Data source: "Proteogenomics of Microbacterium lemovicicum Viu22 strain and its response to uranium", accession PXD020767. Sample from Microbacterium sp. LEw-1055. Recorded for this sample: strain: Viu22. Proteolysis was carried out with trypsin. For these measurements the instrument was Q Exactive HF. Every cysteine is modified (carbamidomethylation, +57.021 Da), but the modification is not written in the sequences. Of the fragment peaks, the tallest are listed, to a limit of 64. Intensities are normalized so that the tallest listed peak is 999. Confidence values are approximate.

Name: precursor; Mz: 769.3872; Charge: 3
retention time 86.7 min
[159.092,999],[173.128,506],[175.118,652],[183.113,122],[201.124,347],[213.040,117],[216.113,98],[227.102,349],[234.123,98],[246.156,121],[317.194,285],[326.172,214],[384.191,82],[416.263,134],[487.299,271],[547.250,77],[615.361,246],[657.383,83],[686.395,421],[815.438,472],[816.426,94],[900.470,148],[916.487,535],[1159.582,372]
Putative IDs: {"VTYSNPEVASVGWTEAQAVAAR": "99%"}
Precursor mass error: +2.6 ppm; Share of listed intensity explained: 89%; Cleavages seen: 11 of 21; Measured neutral mass: 2305.140 Da; Residues the ladder does not order: V1-T2, Y3-V11, G12-W13
What each peak is: 175.12 is y1 | 246.16 is y2 | 317.19 is y3 | 416.26 is y4 | 487.30 is y5 | 615.36 is y6 | 686.40 is y7 | 815.44 is y8 | 916.49 is y9 | 1159.58 is y11 | 201.12 is b2 | 183.11 is b2-H2O | 547.25 is b5-H2O | 173.13 is a2 | 227.10 is internal PE | 326.17 is internal PEV | 159.09 is W immonium